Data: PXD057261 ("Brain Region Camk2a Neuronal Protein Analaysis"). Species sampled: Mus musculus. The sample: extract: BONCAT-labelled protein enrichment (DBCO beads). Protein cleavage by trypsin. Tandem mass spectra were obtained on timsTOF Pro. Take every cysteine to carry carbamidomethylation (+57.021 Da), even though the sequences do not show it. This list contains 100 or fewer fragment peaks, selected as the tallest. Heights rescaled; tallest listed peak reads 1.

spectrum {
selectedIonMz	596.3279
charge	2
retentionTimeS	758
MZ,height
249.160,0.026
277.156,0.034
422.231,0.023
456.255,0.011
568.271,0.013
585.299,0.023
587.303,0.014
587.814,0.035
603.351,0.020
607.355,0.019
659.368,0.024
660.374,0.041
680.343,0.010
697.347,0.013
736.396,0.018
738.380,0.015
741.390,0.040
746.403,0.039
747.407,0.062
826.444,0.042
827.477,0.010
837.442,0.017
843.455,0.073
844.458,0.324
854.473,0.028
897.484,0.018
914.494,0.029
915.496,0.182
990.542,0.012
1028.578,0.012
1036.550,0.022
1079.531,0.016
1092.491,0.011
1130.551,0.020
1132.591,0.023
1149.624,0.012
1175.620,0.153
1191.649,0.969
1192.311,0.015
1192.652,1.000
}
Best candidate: RGIEEVGIYR
Certainty: 90%
Also possible: none close
PTMs: none
Formula: C52H86N16O16
Monoisotopic mass: 1190.6408 Da
Error: +0.4 ppm
Explained intensity: 63%
Bonds covered: 4 of 9
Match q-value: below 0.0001
Taxon: Mus musculus
Precursor neutral mass: 1190.641 Da
Stretches of unproven order: R1-E4, V6-G7, Y9-R10
Fragment matches:
m/z 456.26: b(4)
m/z 568.27: b(5)-NH3
m/z 585.30: b(5)
m/z 587.81: prec-NH3++
m/z 607.36: y(5)
m/z 736.40: y(6)
m/z 741.39: b(7)
m/z 837.44: b(8)-NH3
m/z 854.47: b(8)
m/z 1191.65: prec
m/z 1192.65: prec 13C
Probable co-eluting peptide: YLAPSGPSGTLK (2+), giving b(2) 277.16, y(7) 659.37, y(8) 746.40, y(9) 843.46, y(10) 914.49